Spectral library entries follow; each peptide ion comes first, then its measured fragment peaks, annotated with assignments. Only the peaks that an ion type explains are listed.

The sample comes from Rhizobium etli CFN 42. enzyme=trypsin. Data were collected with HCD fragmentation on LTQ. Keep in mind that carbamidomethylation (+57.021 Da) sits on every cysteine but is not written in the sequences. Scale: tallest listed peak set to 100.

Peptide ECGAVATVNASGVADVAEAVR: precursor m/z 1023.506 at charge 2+
175.120	22	y1
289.098	17	CGA internal
290.082	7	b2
329.093	41	b3-H2O
345.227	10	y3
347.103	9	b3
388.166	11	CGAV internal
390.146	7	a4
400.130	37	b4-H2O
418.141	22	b4
474.270	6	y4
499.199	19	b5-H2O
517.209	17	b5
545.307	8	y5
644.375	30	y6
671.285	13	b7-H2O
689.294	5	b7
759.401	11	y7
830.441	18	y8
929.507	5	y9
986.530	30	y10
1073.564	50	y11
1144.599	35	y12
1241.623	8	y13-NH3
1258.643	100	y13
1357.715	51	y14
1458.761	53	y15
1511.790	5	y16-H2O
1529.797	68	y16
1628.866	15	y17
Conf.: 0.99

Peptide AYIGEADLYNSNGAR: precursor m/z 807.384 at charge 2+
136.076	17	Imm-Y
171.113	4	IG internal
175.120	26	y1
187.071	5	GE internal
207.114	43	a2
235.108	58	b2
246.155	4	y2
300.155	5	IGE internal
371.192	4	IGEA internal
504.252	8	y5
601.270	4	y6-NH3
618.298	27	y6
781.360	40	y7
877.423	4	y8-NH3
894.448	27	y8
992.444	3	y9-NH3
1009.471	44	y9
1080.509	57	y10
1209.554	17	y11
1266.575	100	y12
1379.655	19	y13
Conf.: 0.99

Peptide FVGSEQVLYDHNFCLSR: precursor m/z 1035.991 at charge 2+
120.081	11	Imm-F
175.120	14	y1
219.150	26	a2
228.135	6	QV internal
247.145	13	b2
256.094	5	GSE-H2O internal
258.110	5	EQ internal
262.153	8	y2
274.105	4	GSE internal
304.167	6	b3
345.142	4	SEQ internal
375.236	5	y3
391.200	5	b4
402.163	9	GSEQ internal
520.243	6	b5
535.268	12	y4
630.291	6	b6-H2O
648.301	11	b6
662.809	6	y10^2
682.337	14	y5
712.346	6	y11^2
719.378	5	a7
747.371	9	b7
767.865	7	y12-NH3^2
776.381	4	y12^2
796.380	21	y6
884.414	5	y14^2
904.416	6	y15-NH3^2
912.924	18	y15^2
933.440	78	y7
962.454	4	y16^2
1026.989	6	parent-H2O^2
1027.485	11	parent-NH3^2
1048.467	50	y8
1193.521	4	y9-H2O
1194.512	5	y9-NH3
1211.531	86	y9
1307.592	7	y10-NH3
1324.616	100	y10
1423.683	34	y11
1534.718	6	y12-NH3
1551.747	14	y12
1680.780	5	y13
1824.842	9	y15
Conf.: 0.99